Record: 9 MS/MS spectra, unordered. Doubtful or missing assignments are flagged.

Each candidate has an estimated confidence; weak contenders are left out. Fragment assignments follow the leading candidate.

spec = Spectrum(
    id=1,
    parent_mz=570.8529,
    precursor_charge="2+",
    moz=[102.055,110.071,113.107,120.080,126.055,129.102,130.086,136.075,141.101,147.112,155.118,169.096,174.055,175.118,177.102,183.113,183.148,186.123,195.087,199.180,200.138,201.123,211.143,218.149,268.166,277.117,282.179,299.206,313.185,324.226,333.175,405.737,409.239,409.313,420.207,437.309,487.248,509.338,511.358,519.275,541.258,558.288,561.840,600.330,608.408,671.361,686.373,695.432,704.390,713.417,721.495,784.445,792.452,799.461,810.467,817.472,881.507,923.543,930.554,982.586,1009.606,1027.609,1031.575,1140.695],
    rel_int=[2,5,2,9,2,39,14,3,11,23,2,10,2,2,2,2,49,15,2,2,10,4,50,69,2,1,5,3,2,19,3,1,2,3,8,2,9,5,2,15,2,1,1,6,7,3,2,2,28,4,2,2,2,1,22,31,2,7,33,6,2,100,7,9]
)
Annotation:
y(1) 147.112
y(2) 218.149
y(3) 333.175
y(4) 420.207
y(5) 519.275
y(6) 704.390
y(7) 817.472
y(7)++ 409.239
y(8) 930.554
y(9) 1027.609
b(2) 211.143
b(3) 324.226
b(4) 437.309
b(6) 721.495
b(8) 923.543
y(1)-H2O 129.102
y(1)-NH3 130.086
y(2)-H2O 200.138
y(2)-NH3 201.123
y(6)-H2O 686.373
y(7)-H2O 799.461
y(9)-H2O 1009.606
a(2) 183.148
a(4) 409.313
prec-H2O++ 561.840
prec 1140.695
int IK[Carbamidomethyl] 299.206
int K[Carbamidomethyl]VSD 487.248
int PLIK[Carbamidomethyl] 509.338
int LIK[Carbamidomethyl]V 511.358
int PLIK[Carbamidomethyl]V 608.408
What it could be: {"IPLIK[Carbamidomethyl]VSDAK": "highly likely, 90%"}

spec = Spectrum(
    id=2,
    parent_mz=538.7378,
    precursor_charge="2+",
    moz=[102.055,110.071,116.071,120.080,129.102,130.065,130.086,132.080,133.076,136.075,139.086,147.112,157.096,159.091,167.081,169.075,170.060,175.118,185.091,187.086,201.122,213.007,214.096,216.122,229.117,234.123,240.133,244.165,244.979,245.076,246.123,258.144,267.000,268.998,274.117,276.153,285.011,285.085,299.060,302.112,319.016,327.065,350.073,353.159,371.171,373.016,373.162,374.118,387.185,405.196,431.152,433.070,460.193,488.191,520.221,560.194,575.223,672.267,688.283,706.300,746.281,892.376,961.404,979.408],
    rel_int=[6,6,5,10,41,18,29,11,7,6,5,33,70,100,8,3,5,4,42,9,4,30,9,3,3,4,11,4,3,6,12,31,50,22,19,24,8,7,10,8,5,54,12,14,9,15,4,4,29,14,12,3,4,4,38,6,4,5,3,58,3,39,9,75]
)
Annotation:
y(1) 147.112
y(2) 276.153
y(3) 405.196
y(4) 520.221
y(5) 706.300
y(6) 892.376
y(7) 979.408
b(2) 185.091
b(3) 371.171
b(5) 672.267
y(1)-H2O 129.102
y(1)-NH3 130.086
y(2)-H2O 258.144
y(3)-H2O 387.185
y(5)-H2O 688.283
y(7)-H2O 961.404
b(2)-H2O 167.081
b(3)-H2O 353.159
a(2) 157.096
int DE 245.076
int SW-CO 246.123
int SW 274.117
int WD 302.112
int WW 373.162
int DEE 374.118
int WDE 431.152
int SWW 460.193
int WWD 488.191
int WDEE 560.194
int SWWD 575.223
E immonium 102.055
W immonium 159.091
What it could be: {"PSWWDEEK": "almost certain, 99%"}

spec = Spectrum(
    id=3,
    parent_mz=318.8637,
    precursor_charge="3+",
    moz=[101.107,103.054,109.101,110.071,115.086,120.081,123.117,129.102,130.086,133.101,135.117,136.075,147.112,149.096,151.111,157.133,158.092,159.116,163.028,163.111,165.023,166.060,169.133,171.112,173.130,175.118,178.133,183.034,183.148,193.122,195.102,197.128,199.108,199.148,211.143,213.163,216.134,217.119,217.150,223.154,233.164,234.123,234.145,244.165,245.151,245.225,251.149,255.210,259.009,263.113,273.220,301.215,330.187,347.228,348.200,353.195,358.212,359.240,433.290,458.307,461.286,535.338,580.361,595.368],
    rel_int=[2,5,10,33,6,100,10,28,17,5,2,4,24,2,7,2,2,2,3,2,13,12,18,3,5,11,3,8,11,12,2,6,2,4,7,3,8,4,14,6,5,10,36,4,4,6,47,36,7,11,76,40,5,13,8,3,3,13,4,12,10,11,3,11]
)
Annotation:
y(1) 147.112
y(2) 234.145
y(3) 347.228
b(2) 251.149
b(3) 348.200
b(4) 461.286
y(1)-H2O 129.102
y(1)-NH3 130.086
y(2)-H2O 216.134
y(2)-NH3 217.119
b(3)-H2O 330.187
a(2) 223.154
a(4) 433.290
int PIF 358.212
K immonium 101.107
H immonium 110.071
F immonium 120.081
What it could be: {"IHPIFLSK": "almost certain, 99%"}

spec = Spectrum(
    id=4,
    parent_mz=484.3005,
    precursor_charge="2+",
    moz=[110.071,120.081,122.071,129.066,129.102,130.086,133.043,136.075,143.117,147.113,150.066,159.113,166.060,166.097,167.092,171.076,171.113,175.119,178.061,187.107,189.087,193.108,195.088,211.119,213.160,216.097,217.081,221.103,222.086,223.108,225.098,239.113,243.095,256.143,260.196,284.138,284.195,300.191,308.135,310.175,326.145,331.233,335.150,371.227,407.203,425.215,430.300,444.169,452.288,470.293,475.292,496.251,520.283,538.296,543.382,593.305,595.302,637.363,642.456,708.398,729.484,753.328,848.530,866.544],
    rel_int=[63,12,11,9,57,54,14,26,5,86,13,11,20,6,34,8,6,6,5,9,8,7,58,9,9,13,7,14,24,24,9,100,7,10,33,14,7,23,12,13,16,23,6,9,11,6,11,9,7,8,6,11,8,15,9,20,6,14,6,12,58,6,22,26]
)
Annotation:
y(1) 147.113
y(2) 260.196
y(3) 331.233
y(4) 430.300
y(5) 543.382
y(6) 642.456
b(3) 326.145
b(4) 425.215
b(5) 538.296
b(6) 637.363
b(7) 708.398
y(1)-H2O 129.102
y(1)-NH3 130.086
b(3)-H2O 308.135
b(4)-H2O 407.203
b(5)-H2O 520.283
prec-H2O++ 475.292
int AVL 284.195
What it could be: {"[Delta:H(2)C(2)]-NNAVLVALK": "highly likely, 90%"}

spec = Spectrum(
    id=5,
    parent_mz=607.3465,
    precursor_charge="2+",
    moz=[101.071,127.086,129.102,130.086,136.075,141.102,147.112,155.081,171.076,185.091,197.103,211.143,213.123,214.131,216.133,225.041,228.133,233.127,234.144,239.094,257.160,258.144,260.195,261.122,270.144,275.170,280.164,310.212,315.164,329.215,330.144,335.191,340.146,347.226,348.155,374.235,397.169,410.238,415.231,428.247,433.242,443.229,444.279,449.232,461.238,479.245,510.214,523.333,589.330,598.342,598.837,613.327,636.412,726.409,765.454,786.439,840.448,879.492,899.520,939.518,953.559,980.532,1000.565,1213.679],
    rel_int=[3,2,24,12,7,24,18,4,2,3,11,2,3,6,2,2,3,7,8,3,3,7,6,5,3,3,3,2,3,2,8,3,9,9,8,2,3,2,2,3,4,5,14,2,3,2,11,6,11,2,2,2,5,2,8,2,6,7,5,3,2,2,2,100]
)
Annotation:
y(1) 147.112
y(2) 275.170
y(3) 374.235
y(7) 786.439
y(8) 899.520
b(2) 315.164
b(3) 428.247
b(5) 613.327
b(6) 726.409
b(7) 840.448
b(8) 939.518
y(1)-H2O 129.102
y(1)-NH3 130.086
y(2)-H2O 257.160
y(2)-NH3 258.144
b(3)-H2O 410.238
prec-H2O++ 598.342
prec-NH3++ 598.837
prec 1213.679
Q immonium 101.071
What it could be: {"KE[Carbamidomethyl]LANLNVQK": "about even, 40%", "K[Carbamidomethyl]ELANLNVQK": "less likely, 35%"}
The doubt is over which residue is modified.

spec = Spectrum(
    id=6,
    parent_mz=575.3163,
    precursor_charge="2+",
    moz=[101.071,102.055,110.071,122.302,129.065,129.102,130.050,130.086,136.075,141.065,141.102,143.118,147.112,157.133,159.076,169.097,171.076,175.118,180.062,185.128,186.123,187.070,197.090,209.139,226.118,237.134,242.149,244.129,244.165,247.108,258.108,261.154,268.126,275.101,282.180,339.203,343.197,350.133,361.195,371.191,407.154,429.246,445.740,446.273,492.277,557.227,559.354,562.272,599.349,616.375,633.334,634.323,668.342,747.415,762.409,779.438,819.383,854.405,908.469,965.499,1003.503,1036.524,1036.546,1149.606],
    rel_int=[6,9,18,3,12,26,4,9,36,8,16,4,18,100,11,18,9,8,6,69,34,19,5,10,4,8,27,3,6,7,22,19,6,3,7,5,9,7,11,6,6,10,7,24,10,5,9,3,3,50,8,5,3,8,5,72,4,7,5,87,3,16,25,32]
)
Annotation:
y(1) 147.112
y(2) 261.154
y(3) 446.273
y(4) 559.354
y(5) 616.375
y(6) 779.438
y(8) 965.499
y(9) 1036.546
b(2) 185.128
b(3) 242.149
b(4) 371.191
y(1)-H2O 129.102
y(1)-NH3 130.086
y(2)-NH3 244.129
y(3)-NH3 429.246
y(5)-NH3 599.349
y(6)-NH3 762.409
y(7)-H2O++ 445.740
a(2) 157.133
a(4) 343.197
int AG-CO 101.071
int AG 129.065
int GE-CO 159.076
int GE 187.070
int AGE 258.108
int GEY 350.133
int GEYG 407.154
E immonium 102.055
Y immonium 136.075
What it could be: {"LAGEYGLK[Carbamidomethyl]NK": "highly likely, 90%"}

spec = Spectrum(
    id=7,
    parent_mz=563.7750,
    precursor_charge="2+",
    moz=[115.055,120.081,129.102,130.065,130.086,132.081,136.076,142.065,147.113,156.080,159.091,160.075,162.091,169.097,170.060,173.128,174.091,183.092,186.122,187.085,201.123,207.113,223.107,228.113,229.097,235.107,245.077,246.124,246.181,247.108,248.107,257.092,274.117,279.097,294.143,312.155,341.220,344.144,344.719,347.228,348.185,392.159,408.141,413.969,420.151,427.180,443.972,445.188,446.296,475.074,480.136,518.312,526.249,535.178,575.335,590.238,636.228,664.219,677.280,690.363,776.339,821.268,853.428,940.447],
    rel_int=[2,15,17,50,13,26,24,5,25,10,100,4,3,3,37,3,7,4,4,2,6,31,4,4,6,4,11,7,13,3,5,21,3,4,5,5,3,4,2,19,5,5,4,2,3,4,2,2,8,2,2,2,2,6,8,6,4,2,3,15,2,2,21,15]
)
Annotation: -
What it could be: unidentified

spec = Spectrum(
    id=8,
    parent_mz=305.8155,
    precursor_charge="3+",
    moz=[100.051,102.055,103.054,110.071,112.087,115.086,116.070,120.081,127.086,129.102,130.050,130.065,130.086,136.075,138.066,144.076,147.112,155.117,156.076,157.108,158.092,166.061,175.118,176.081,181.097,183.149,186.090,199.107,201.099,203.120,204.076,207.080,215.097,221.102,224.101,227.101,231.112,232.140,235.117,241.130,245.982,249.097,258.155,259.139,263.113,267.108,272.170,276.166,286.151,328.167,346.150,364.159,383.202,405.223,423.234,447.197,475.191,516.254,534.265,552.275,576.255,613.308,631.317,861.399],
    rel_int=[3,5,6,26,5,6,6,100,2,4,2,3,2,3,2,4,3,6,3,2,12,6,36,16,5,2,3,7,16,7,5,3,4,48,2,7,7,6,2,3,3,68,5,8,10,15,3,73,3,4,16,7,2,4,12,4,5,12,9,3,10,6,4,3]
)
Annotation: -
What it could be: unknown

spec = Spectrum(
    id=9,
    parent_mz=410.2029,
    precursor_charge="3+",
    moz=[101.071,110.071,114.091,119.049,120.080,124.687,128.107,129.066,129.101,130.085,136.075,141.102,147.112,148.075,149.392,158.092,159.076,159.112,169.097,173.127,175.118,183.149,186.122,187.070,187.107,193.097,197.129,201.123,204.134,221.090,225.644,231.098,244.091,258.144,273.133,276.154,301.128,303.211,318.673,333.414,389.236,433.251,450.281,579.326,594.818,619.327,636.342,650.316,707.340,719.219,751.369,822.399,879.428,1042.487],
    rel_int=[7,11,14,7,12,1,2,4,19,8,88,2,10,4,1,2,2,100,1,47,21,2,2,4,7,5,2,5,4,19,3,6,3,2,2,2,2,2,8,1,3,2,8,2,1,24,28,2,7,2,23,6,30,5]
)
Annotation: -
What it could be: not identified

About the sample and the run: Sample from Saccharomycopsis capsularis. Cells scraped from YPD agar; Preomics iST lysis, LysC/trypsin digestion, optional iST column fractionation; C18 nanoLC (60 min for fractions, 180 min for whole lysate) on Q Exactive, DDA top-12 HCD. Digest: trypsin. The mass spectrometer was Q Exactive. Fragment peaks have been charge-reduced to 1+ wherever their charge could be determined.